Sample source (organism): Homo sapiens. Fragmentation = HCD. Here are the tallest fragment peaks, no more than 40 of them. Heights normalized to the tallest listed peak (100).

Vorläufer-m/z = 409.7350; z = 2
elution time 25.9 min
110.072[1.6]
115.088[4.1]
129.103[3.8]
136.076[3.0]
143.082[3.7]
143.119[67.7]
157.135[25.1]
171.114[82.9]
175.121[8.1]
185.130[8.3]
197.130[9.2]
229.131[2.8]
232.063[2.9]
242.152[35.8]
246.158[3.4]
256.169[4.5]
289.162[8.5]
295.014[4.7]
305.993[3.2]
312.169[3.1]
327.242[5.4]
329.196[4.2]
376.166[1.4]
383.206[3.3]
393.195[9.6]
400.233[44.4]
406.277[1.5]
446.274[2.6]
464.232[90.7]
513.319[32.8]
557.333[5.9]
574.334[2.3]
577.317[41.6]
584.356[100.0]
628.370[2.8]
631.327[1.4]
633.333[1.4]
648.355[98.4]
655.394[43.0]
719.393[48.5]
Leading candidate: VAAIAM(ox)AR
Estimated confidence: confident
PTMs: oxidation on M6
Chemical formula: C34H63N11O10S
Calculated mass: 817.4480 Da
Error: +9.1 ppm
Explained intensity: 93%
Measured neutral mass: 817.455 Da
Fragment ions:
m/z 584.356: y6-CH4SO
m/z 648.355: y6
m/z 464.232: y4
m/z 171.114: b2
m/z 143.119: a2
m/z 719.393: y7
m/z 400.233: y4-CH4SO
m/z 655.394: y7-CH4SO
m/z 577.317: y5
m/z 242.152: b3
m/z 513.319: y5-CH4SO
m/z 157.135: internal-AI-CO
m/z 393.195: y3
m/z 289.162: y5++
m/z 185.130: internal-AI
m/z 175.121: y1
m/z 256.169: internal-AAI
m/z 329.196: y3-CH4SO
m/z 115.088: internal-AA-CO
m/z 143.082: internal-AA
m/z 246.158: y2
m/z 229.131: y2-NH3
m/z 631.327: y6-NH3
m/z 376.166: y3-NH3